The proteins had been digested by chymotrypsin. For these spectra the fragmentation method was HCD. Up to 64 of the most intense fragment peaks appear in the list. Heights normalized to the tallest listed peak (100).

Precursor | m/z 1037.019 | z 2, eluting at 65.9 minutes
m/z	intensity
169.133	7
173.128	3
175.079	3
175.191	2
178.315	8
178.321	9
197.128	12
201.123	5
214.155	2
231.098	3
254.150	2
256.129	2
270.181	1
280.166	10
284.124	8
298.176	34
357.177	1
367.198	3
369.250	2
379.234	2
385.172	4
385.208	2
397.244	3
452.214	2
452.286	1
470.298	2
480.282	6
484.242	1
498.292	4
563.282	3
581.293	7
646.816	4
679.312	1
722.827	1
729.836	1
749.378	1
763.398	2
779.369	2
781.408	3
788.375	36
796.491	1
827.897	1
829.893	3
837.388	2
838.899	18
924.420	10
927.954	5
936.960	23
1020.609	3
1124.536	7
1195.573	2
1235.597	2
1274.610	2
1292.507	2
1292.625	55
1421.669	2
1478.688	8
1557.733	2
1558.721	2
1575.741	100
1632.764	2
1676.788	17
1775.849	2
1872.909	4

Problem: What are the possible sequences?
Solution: SLPVTPGEPASISC(cam)RSSQSL, near certain, 99%

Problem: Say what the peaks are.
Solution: 1575.741 y15, 1292.625 y12, 788.375 y15^2, 298.176 b3, 936.960 y18^2, 838.899 y16^2, 1676.788 y16, 197.128 internal-PV, 280.166 b3-18, 924.420 y8, 284.124 internal-PGE, 1478.688 y14, 1124.536 y10, 169.133 internal-PV-28, 581.293 internal-PVTPGE, 480.282 b5-18, 927.954 b18^2, 201.123 b2, 498.292 b5, 1872.909 y18, 385.172 internal-TPGE, 646.816 y12^2, 397.244 b4, 781.408 b8, 173.128 a2, 829.893 y16-18^2, 1558.721 y15-17, 1775.849 y17, 779.369 y15-18^2, 1421.669 y13, 1274.610 y12-18, 470.298 a5, 763.398 b8-18, 1195.573 y11, 837.388 y7, 1557.733 y15-18, 369.250 a4, 379.234 b4-18, 256.129 internal-TPG, 452.214 internal-PGEPA, 270.181 a3

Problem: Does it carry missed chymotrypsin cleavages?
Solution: No missed sites.